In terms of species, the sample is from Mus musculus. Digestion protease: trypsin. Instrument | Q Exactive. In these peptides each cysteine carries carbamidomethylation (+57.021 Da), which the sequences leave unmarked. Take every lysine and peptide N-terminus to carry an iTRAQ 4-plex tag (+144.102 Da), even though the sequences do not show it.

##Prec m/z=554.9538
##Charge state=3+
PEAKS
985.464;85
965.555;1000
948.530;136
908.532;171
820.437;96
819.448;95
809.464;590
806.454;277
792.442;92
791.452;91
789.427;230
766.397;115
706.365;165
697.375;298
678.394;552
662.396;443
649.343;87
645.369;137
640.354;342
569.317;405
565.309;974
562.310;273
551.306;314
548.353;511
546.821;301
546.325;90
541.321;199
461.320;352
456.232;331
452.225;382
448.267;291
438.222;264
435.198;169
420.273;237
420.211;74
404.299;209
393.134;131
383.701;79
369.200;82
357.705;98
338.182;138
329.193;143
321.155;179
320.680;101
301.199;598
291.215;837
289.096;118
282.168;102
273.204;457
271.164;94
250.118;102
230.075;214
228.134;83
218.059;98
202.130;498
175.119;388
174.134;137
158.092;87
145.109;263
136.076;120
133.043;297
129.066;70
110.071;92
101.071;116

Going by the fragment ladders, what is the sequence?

Precursor neutral mass is 1661.840 Da (m/z 554.9538, charge state 3+).

Here is the y series, read from the C-terminus and starting from water plus a proton (19.018):
y1 175.119: +156.101 = R
y2 338.182: +163.063 = Y
y3 452.225: +114.043 = N
y4 565.309: +113.084 = L/I
y5 678.394: +113.085 = L/I
y6 806.454: +128.060 = Q
From the end of the y ladder to the whole peptide (MH+): 856.39 = a gap of unknown composition

The b ladder begins at 1.007 (a proton) and is read from the N-terminus:
b1 282.168: +281.161 = H with the terminal +144.10
b2 369.200: +87.032 = S
b3 456.232: +87.032 = S
b4 569.317: +113.085 = L/I
b5 640.354: +71.037 = A
b6 697.375: +57.021 = G
b8 985.464: +288.089 = maybe C(+57.02) + Q; order not shown

Given the precursor mass, the b ion at 697.375 and the y ion at 806.454 break bonds that are 160.03 apart: C(+57.02)

Match: HSSLAGCQIINYR, calculated mass 1661.843 Da. The ladders do not distinguish L from I.

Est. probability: 99%
Assigned peaks: 175.119 -> y1 | 338.182 -> y2 | 452.225 -> y3 | 565.309 -> y4 | 678.394 -> y5 | 806.454 -> y6 | 282.168 -> b1 | 369.200 -> b2 | 456.232 -> b3 | 569.317 -> b4 | 640.354 -> b5 | 320.680 -> b5^2 | 697.375 -> b6 | 985.464 -> b8 | 158.092 -> y1-NH3 | 321.155 -> y2-NH3 | 435.198 -> y3-NH3 | 789.427 -> y6-NH3 | 438.222 -> b3-H2O | 551.306 -> b4-H2O | 541.321 -> a4 | 289.096 -> internal AGC | 101.071 -> imm(Q) | 110.071 -> imm(H) | 133.043 -> imm(C(cam)) | 136.076 -> imm(Y) | 145.109 -> tag ion